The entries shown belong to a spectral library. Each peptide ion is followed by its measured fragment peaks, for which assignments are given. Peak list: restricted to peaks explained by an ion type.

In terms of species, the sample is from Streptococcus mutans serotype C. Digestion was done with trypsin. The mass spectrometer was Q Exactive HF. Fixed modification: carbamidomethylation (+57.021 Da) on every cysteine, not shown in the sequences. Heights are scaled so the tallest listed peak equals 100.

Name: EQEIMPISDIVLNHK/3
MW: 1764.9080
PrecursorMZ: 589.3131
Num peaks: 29
129.102 100 y1-H2O
130.086 14 y1-NH3
147.113 23 y1
240.098 52 b2-H2O
241.083 12 b2-NH3
258.109 7 b2
266.159 6 y2-H2O
284.171 19 y2
298.177 6 internal-PIS
342.184 12 internal-IMP
369.140 42 b3-H2O
398.215 13 y3
413.204 20 internal-PISD
482.221 14 b4-H2O
494.273 7 y4-NH3
500.238 6 b4
511.297 19 y4
568.328 35 y10++
610.365 27 y5
631.280 12 b5
633.849 6 y11++
723.448 13 y6
838.472 19 y7
907.505 7 y8-H2O
908.479 18 y8-NH3
925.509 84 y8
1038.589 16 y9
1118.606 5 y10-NH3
1135.649 23 y10
How sure: 90%

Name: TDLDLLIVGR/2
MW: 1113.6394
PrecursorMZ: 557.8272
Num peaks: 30
86.097 100 imm L/I
112.087 2 imm R-NH3
158.092 6 y1-NH3
175.119 22 y1
189.087 30 a2
199.071 4 b2-H2O
199.180 6 internal-LL-CO
201.123 13 internal-DL-CO
213.159 4 internal-IV
215.114 6 y2-NH3
217.082 58 b2
227.176 9 internal-LL
229.118 19 internal-DL
232.140 19 y2
270.182 4 internal-IVG
312.154 7 b3-H2O
330.166 9 b3
331.208 24 y3
342.203 14 internal-LDL
344.144 8 internal-DLD
427.181 9 b4-H2O
444.292 55 y4
445.193 20 b4
455.286 6 internal-LDLL
540.263 4 b5-H2O
670.461 58 y6
671.354 2 b6
785.487 70 y7
898.570 36 y8
1013.604 7 y9
How sure: 99%

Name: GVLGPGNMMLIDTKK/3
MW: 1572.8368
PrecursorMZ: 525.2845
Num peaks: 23
127.087 11 internal-GP-CO
129.102 100 a2
130.086 10 y1-NH3
143.118 3 internal-LG-CO
147.113 12 y1
155.081 11 internal-GP
157.097 16 b2
171.113 3 internal-LG
230.150 9 internal-TK
269.123 11 internal-PGN
275.207 4 y2
326.143 3 internal-GPGN
376.254 18 y3
400.164 2 internal-PGNM
491.280 18 y4
604.365 13 y5
624.329 16 y11++
652.837 8 y12++
717.449 16 y6
848.494 21 y7
979.530 10 y8
1093.565 4 y9
1150.583 12 y10
How sure: 99%

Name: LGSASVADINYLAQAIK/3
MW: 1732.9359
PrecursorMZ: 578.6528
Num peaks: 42
129.102 21 y1-H2O
130.086 19 y1-NH3
136.075 93 imm Y
143.117 7 a2
147.112 29 y1
157.133 10 internal-LA-CO
159.076 7 internal-SA
159.112 10 internal-SV-CO
171.112 15 b2
185.128 6 internal-LA
187.071 9 internal-AD
187.107 8 internal-SV
200.103 25 internal-AQ
228.135 8 internal-IN
240.134 18 b3-H2O
250.118 15 internal-NY-CO
258.144 14 b3
260.196 16 y2
271.139 36 internal-AQA
278.113 7 internal-NY
286.138 6 internal-VAD
311.171 11 b4-H2O
313.186 17 internal-LAQ
329.182 8 b4
331.233 25 y3
373.171 9 internal-SVAD
391.197 13 internal-INY
398.200 13 b5-H2O
416.214 9 b5
441.279 7 y4-H2O
442.268 13 y4-NH3
459.293 17 y4
497.267 12 b6-H2O
515.279 8 b6
530.329 100 y5
643.413 72 y6
683.334 19 b8-H2O
701.344 35 b8
806.476 43 y7
903.490 19 y8-NH3
920.517 41 y8
928.467 7 b10
How sure: 99%

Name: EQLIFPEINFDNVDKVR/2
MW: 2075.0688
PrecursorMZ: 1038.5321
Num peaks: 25
175.119 10 y1
199.179 4 internal-LI-CO
227.102 5 internal-PE
227.175 4 internal-LI
240.097 23 b2-H2O
258.108 39 b2
274.186 5 y2
353.181 41 b3-H2O
371.192 45 b3
402.280 20 y3
466.265 6 b4-H2O
484.275 10 b4
723.370 12 y12++
730.419 20 y6
796.900 5 y13++
845.453 4 y7
953.502 20 b8-NH3
1106.557 16 y9
1219.650 12 y10
1348.674 6 y11
1428.719 9 y12-NH3
1445.734 100 y12
1575.778 3 y13-NH3
1592.803 45 y13
1705.880 8 y14
How sure: 90%

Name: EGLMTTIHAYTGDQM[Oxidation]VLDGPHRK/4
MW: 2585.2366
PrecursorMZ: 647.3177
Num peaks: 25
181.109 4 internal-HA-CO
187.071 21 b2
209.103 14 internal-HA
215.084 7 internal-MT-H2O
215.138 5 internal-TI
233.095 7 internal-MT
282.145 22 b3-H2O
297.677 40 y5++
300.156 5 b3
303.213 12 y2
352.195 7 internal-TIH
423.232 5 internal-TIHA
440.272 7 y3
453.247 6 internal-TTIH
537.324 17 y4
594.347 100 y5
614.293 5 y16+++
709.374 48 y6
719.349 7 y19+++
735.348 6 y13++
822.458 40 y7
852.405 20 y15++
920.932 13 y16++
921.523 21 y8
1068.555 5 y9
How sure: 99%